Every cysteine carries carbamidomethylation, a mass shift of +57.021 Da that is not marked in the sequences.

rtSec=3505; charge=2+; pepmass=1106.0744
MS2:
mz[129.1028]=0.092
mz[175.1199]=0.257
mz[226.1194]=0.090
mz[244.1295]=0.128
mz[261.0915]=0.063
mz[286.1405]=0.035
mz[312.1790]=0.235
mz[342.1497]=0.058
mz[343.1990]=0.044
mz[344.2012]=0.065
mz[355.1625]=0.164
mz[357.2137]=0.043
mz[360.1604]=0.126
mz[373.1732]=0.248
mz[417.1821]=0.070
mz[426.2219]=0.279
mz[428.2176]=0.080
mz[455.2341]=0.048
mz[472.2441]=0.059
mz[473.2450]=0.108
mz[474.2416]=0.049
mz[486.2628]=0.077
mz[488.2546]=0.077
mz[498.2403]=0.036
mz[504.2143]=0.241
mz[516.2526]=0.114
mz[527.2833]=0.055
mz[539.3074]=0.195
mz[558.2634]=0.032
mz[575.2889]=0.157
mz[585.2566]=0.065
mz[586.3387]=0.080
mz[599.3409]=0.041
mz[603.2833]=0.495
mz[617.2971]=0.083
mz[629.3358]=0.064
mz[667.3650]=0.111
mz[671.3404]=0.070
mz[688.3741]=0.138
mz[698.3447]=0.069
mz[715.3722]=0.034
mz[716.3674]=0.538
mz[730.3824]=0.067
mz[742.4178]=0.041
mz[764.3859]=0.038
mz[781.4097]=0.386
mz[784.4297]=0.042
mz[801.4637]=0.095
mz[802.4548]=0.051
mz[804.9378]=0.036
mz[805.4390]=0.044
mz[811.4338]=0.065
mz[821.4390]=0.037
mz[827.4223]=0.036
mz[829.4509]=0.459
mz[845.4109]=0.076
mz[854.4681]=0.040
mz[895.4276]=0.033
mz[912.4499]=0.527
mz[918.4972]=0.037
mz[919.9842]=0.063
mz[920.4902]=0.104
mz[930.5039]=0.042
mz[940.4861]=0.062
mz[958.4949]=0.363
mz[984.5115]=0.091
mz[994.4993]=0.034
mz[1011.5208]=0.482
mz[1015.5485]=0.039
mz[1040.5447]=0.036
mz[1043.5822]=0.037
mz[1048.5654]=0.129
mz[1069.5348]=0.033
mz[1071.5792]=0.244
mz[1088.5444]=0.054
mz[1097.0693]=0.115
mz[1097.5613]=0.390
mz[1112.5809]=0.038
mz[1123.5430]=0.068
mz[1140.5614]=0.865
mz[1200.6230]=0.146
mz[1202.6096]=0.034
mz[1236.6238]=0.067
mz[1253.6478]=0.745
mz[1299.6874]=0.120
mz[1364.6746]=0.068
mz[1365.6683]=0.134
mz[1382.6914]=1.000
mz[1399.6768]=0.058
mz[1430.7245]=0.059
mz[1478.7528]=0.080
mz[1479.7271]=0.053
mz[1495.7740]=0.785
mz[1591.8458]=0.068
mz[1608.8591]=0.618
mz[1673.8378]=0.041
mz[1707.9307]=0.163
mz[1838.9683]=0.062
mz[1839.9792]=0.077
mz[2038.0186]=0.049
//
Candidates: {"DKEMVLLEIEVMNQLNHR": "confident, 99%"}
Modified residues: none | Precursor mass error: +7.0 ppm | Intensity explained: 85% | Protein match: Myosin light chain kinase 2, skeletal/cardiac muscle (MYLK2, Q9H1R3) | Residues: 323-340 | Order taken from the database: none
Ions assigned: 1382.69 y11, 1140.56 y9, 1495.77 y12, 1253.65 y10, 1608.86 y13, 716.37 b6, 912.45 y7, 603.28 b5, 1011.52 y8, 829.45 b7, 1097.56 precursor-17^2, 781.41 y6, 958.49 b8, 426.22 y3, 175.12 y1, 373.17 b3, 1071.58 b9, 504.21 b4, 312.18 y2, 539.31 y4, 355.16 b3-18, 1707.93 y14, 575.29 a5, 1200.62 b10, 688.37 a6, 1365.67 y11-17, 1048.57 y17^2, 244.13 b2, 360.16 int(EMV), 1299.69 b11, 1097.07 precursor-18^2, 667.37 y5, 473.25 int(EMVL), 920.49 y15^2 M+1, 984.51 y16^2, 226.12 b2-18, 1478.75 y12-17, 488.25 int(KEMV), 1839.98 y15 M+1, 1364.67 y11-18, 1123.54 y9-17, 1591.85 y13-17, 1236.62 y10-17, 811.43 b7-18, 344.20 int(MVL), 919.98 y15^2, 261.09 int(EM), 940.49 b8-18, 1838.97 y15, 1430.72 b12, 342.15 int(EMV-18), 527.28 b9-18^2, 805.44 y13^2 M+1, 930.50 a8, 854.47 y14^2, 764.39 y6-17, 1043.58 a9, 804.94 y13^2, 994.50 y8-17, 895.43 y7-17

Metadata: Sample organism: Homo sapiens. The protease used was trypsin. The peptide ions were fragmented by HCD.